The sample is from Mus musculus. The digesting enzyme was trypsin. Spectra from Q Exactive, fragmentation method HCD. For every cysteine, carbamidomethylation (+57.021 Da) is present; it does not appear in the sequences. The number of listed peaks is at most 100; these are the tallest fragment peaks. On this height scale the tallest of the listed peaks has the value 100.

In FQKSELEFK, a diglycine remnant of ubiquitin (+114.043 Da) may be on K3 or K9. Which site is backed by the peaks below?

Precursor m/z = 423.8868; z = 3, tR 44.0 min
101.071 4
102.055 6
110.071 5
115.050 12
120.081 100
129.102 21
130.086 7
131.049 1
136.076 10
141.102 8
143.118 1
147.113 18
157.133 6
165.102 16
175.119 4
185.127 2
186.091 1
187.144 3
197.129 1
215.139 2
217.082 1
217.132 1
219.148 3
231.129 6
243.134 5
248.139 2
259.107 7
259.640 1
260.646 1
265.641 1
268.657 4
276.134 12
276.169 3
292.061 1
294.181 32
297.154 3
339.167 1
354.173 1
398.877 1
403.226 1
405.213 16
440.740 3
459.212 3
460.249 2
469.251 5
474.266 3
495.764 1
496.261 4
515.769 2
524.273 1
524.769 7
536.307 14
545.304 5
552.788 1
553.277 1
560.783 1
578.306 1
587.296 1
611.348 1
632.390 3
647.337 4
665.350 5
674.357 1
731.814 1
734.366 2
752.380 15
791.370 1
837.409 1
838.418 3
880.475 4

Evidence: y1 at 147.113, y2 at 294.181 and y6 at 752.380. Fits K3. Does not fit K9. The position is K3, as in FQK(gg)SELEFK.

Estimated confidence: 99%
Peak identities:
147.113: y1 +K
294.181: y2 +F
536.307: y4 +LE
268.657: y4^2
665.350: y5 +E
752.380: y6 +S
276.134: b2 +FQ
259.640: b3^2 +K(gg)
129.102: y1-H2O
130.086: y1-NH3
276.169: y2-H2O
405.213: y3-H2O
647.337: y5-H2O
734.366: y6-H2O
552.788: y8-H2O^2
259.107: b2-NH3
587.296: b4-H2O
248.139: a2
215.139: internal-EL-CO
217.082: internal-SE
243.134: internal-EL
101.071: immonium Q
102.055: immonium E
120.081: immonium F